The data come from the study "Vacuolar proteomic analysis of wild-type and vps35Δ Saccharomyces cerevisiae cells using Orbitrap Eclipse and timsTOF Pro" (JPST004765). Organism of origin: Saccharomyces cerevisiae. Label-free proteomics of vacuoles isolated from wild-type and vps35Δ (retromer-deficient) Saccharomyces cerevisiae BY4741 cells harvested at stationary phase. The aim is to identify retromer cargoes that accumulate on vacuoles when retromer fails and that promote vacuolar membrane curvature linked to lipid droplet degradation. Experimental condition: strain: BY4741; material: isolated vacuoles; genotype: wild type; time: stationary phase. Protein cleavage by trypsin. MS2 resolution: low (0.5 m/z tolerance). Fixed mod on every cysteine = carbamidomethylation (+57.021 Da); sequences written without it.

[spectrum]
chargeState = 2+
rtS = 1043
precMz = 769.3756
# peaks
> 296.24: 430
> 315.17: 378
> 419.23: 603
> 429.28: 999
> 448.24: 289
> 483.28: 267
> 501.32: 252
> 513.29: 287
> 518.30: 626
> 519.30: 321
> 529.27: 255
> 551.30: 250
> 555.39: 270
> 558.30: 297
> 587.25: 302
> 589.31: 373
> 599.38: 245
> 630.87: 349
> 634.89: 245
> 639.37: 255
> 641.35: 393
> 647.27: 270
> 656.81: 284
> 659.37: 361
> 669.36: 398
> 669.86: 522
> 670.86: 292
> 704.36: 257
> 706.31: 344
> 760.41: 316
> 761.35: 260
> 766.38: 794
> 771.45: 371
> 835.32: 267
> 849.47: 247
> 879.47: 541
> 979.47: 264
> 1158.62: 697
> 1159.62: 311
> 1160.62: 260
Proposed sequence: ISLDTELTM[Oxidation]VRED (high, 99%)
Share of listed intensity explained: 44%
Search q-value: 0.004
Protein match: Vacuolar transporter chaperone complex subunit 4 (VTC4, P47075)
Protein's organism: Saccharomyces cerevisiae
Cleavage: one end was not made by the enzyme
Fragment matches: 296.24 [b3-18]; 419.23 [y3]; 429.28 [b4]; 501.32 [y4-17]; 513.29 [b5-17]; 518.30 [y4]; 555.39 [y9(2+)]; 641.35 [b6-18]; 647.27 [y5-18]; 659.37 [b6]; 669.36 [y11(2+)]; 760.41 [parent-18(2+)]; 766.38 [y6]; 879.47 [y7]